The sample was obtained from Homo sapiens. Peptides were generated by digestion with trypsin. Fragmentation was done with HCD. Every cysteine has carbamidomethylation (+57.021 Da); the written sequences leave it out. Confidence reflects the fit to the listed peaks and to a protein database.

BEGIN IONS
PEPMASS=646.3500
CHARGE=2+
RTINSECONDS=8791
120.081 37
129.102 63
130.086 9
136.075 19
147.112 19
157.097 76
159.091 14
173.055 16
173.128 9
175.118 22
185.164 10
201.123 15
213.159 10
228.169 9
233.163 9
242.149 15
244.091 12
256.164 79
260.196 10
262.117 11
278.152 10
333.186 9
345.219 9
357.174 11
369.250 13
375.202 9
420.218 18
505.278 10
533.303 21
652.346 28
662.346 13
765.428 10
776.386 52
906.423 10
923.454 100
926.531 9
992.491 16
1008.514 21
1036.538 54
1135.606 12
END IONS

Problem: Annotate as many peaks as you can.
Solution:
- 175.118: y1
- 333.186: y3
- 420.218: y4
- 533.303: y5
- 662.346: y6
- 776.386: y7
- 923.454: y8
- 1036.538: y9
- 1135.606: y10
- 157.097: b1
- 256.164: b2
- 369.250: b3
- 906.423: y8-NH3
- 129.102: a1
- 228.169: a2
- 173.128: internal LS-CO
- 185.164: internal VI-CO
- 201.123: internal LS
- 213.159: internal VI
- 244.091: internal NE
- 262.117: internal FN
- 357.174: internal NEL
- 375.202: internal IFN
- 120.081: Imm-F

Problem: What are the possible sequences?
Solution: (carb)-LVIFNELSSAR
Match probability: 0.99